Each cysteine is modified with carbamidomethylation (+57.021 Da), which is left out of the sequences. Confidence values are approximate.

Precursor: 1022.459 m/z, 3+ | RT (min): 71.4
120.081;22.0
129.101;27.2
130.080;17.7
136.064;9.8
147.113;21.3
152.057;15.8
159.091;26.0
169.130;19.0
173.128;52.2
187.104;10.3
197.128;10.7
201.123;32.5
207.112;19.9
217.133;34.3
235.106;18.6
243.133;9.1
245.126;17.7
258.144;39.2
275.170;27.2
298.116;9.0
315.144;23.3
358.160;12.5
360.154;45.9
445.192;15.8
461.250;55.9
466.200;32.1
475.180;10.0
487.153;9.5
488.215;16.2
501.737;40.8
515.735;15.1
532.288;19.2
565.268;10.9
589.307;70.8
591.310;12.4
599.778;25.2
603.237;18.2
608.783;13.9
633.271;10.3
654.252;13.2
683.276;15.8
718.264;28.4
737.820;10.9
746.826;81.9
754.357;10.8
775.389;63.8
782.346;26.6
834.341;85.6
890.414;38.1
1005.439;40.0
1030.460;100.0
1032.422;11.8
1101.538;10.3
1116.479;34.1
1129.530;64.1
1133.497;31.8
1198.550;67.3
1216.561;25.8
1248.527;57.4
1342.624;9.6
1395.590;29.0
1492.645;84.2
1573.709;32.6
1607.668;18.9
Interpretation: SFIKDY(ph)PVVSIEDPFDQDDWGAWQK (99%)
PTMs: phosphorylation on Y6 | Elemental formula: C139H194N31O46P | Calculated monoisotopic mass: 3064.3532 Da | Bond coverage: 20 of 24 | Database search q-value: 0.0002 | Residues the ladder does not order: S1-F2, I3-D5, I11-E12
Labelled peaks: 120.081: Imm-F, 129.101: y1-H2O, 147.113: y1, 159.091: Imm-W, 173.128: int(SI-CO), 197.128: int(PV), 201.123: int(SI), 207.112: a2, 217.133: int(PF-CO), 235.106: b2, 243.133: int(IE), 245.126: int(PF), 258.144: y2-NH3, 275.170: y2, 315.144: int(WQ), 358.160: int(IED), 360.154: int(DPF), 445.192: int(SIED), 461.250: y3, 466.200: b7++, 475.180: int(DPFD), 487.153: int(KDY(ph)), 488.215: int(PFDQ), 515.735: b8++, 532.288: y4, 565.268: b9++, 589.307: y5, 591.310: b5, 599.778: b10-H2O++, 603.237: int(PFDQD), 608.783: b10++, 718.264: int(PFDQDD), 737.820: y12-H2O++, 746.826: y12++, 775.389: y6, 834.341: b6, 890.414: y7, 1005.439: y8, 1030.460: b8, 1101.538: a9, 1116.479: y9-NH3, 1129.530: b9, 1133.497: y9, 1198.550: b10-H2O, 1216.561: b10, 1248.527: y10, 1395.590: y11, 1492.645: y12, 1573.709: b13, 1607.668: y13

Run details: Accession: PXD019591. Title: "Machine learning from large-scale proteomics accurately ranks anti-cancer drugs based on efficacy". This sample is of Homo sapiens origin. Digestion was done with trypsin. Acquisition instrument: Q Exactive Plus.